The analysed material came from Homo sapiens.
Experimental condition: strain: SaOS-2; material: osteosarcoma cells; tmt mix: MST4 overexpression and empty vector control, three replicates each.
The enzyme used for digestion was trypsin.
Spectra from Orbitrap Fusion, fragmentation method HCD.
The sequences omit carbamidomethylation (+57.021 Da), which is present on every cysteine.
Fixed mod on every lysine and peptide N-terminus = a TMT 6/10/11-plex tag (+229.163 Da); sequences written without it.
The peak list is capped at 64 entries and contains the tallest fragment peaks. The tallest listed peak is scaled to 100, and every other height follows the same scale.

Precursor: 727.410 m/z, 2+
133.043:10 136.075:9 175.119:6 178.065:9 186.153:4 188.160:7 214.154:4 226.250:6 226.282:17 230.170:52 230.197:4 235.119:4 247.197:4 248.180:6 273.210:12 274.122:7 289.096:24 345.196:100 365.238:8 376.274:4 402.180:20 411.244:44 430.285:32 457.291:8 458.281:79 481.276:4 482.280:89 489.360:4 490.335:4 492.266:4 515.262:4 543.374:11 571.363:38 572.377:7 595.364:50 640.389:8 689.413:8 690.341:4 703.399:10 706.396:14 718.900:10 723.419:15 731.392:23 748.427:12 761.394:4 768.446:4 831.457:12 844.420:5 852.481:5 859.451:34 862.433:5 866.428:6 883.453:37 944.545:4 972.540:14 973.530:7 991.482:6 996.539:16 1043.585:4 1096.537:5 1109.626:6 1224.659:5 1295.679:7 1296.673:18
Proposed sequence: IDLCSM(ox)LK
Certainty: 0.65
Next best: DILCSM(ox)LK, probability 0.30
Two adjacent residues could be the other way round.
Fragment ions (best match): 376.274 (y1), 489.360 (y2), 723.419 (y4), 883.453 (y5), 996.539 (y6), 458.281 (b2), 571.363 (b3), 731.392 (b4), 706.396 (y4-NH3), 866.428 (y5-NH3), 430.285 (a2), 543.374 (a3), 703.399 (a4), 718.900 (precursor-NH3++), 133.043 (Imm-C(cam)), 230.170 (whole tag)